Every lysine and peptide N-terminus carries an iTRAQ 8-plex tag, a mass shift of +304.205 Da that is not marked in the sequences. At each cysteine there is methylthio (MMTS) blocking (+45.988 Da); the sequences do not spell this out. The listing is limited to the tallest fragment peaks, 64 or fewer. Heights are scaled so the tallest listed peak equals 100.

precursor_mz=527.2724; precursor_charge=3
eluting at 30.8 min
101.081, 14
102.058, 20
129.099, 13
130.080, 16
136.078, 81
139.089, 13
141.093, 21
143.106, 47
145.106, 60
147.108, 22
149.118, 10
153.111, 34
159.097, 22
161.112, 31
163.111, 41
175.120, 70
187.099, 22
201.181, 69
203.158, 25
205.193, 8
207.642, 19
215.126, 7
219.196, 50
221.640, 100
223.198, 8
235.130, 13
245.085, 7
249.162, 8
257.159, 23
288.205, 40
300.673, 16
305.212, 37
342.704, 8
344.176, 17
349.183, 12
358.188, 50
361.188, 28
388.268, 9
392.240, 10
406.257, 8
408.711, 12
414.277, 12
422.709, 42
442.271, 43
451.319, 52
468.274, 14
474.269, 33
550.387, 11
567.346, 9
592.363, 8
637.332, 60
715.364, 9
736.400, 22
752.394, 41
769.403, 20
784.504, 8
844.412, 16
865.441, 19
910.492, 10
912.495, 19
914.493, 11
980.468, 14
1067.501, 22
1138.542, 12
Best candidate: HASDEVYLGER
Match confidence: 0.99
Mods: only the fixed ones; Chemical formula: C61[13C]7H106N19[15N]O23; Backbone bonds with an ion: 9 of 10
Annotated peaks: 136.078 [imm Y], 175.120 [y(1)], 221.640 [b(1)++], 257.159 [b(2)++], 300.673 [b(3)++], 305.212 [intact tag], 349.183 [b(4)-H2O++], 358.188 [b(4)++], 361.188 [y(3)], 414.277 [a(1)], 422.709 [b(5)++], 442.271 [b(1)], 474.269 [y(4)], 637.332 [y(5)], 715.364 [b(4)], 736.400 [y(6)], 844.412 [b(5)], 865.441 [y(7)], 980.468 [y(8)], 1067.501 [y(9)], 1138.542 [y(10)]

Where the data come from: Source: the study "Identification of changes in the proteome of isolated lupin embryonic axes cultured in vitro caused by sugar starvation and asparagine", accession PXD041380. Organisms in this study: Lupinus albus and Lupinus mutabilis. Experimental condition: material: embryonic axes; time: 96 h in vitro culture; medium: Heller medium. Peptides were generated by digestion with trypsin. Instrument = Q Exactive.